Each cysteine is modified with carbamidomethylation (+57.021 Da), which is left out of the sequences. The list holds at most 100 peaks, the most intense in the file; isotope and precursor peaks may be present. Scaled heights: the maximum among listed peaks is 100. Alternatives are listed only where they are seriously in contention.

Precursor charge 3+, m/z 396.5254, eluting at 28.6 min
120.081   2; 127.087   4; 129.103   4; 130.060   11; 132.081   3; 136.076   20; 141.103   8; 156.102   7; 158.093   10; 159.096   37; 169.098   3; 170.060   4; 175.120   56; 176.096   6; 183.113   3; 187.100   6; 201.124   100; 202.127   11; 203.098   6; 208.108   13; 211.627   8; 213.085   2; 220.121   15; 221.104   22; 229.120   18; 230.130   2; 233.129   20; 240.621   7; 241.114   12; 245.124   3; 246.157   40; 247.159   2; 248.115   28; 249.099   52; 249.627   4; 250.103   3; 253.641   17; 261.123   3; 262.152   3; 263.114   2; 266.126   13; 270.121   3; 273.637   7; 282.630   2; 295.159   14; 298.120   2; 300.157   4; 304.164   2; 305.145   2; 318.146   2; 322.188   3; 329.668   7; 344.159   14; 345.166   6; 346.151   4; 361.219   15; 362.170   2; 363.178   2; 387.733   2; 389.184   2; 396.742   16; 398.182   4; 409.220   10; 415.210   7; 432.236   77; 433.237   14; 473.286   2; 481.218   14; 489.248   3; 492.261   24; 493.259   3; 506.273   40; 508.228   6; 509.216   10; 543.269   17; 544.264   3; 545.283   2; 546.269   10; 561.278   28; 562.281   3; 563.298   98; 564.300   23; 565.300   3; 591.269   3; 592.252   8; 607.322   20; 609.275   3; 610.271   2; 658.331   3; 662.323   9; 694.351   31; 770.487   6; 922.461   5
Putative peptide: QHPYTEWAR
Estimated probability: 0.99
Molecular formula: C54H74N16O15
Calculated mass: 1186.5520 Da
Precursor mass error: +2.0 ppm
Cleavages seen: 6 of 8
Source protein: Outer membrane protein assembly factor BamD (comL, Q57C87)
Protein positions: 76-84
Protein's organism: Brucella abortus
Order not fixed by the main ion series: Q1-H2, P3-Y4
Annotation: 175.120 is y1, 246.157 is y2, 432.236 is y3, 561.278 is y4, 662.323 is y5, 266.126 is b2, 158.093 is y1-NH3, 415.210 is y3-NH3, 208.108 is y3-NH3^2, 543.269 is y4-H2O, 248.115 is b2-H2O, 249.099 is b2-NH3, 346.151 is b3-NH3, 508.228 is b4-H2O, 509.216 is b4-NH3, 609.275 is b5-H2O, 305.145 is b5-H2O^2, 344.159 is int. PYT-H2O, 362.170 is int. PYT, 398.182 is int. HPY, 136.076 is Y immonium, 247.159 is y2 iso1, 250.103 is b2-NH3 iso1, 433.237 is y3 iso1, 562.281 is y4 iso1
Likely interfering peptide: VSTPSFR [z=2] - 322.188 is y2, 409.220 is y3, 506.273 is y4, 607.322 is y5, 694.351 is y6

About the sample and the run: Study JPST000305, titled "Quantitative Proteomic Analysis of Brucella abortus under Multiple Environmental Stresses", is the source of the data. Sampled organism(s): Brucella abortus. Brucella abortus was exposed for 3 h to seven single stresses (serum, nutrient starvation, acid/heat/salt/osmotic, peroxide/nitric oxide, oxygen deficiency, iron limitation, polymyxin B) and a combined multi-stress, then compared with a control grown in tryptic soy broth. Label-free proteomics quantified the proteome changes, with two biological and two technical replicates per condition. Sample details: strain: 104-M; material: cells. Digested with trypsin. Instrument = Q Exactive.